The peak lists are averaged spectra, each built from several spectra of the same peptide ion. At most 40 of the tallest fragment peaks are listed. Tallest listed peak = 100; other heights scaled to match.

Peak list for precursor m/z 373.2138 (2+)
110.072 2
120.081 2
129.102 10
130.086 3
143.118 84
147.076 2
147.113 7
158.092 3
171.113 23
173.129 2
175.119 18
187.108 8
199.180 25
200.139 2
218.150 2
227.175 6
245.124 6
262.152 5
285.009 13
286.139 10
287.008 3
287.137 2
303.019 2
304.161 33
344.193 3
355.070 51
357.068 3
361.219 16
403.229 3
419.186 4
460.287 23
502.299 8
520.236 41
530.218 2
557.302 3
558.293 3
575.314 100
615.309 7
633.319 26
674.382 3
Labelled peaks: {"y1+": 175.119, "y2+": 262.152, "y3+": 361.219, "y4+": 460.287, "y5+": 575.314, "y6+": 674.382, "b2+": 171.113, "b3+": 286.139, "y1-NH3+": 158.092, "y2-NH3+": 245.124, "y3-NH3+": 344.193, "y5-H2O+": 557.302, "y5-NH3+": 558.293, "a2+": 143.118, "int. VS": 187.108}
Match: AVDVVSR
Reliability: 99%
Chemical formula: C31H56N10O11 | Matched intensity: 54% | Bonds covered: 6 of 6 | Order not fixed by the main ion series: none

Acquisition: Sample: Escherichia coli. Precursors were fragmented using HCD.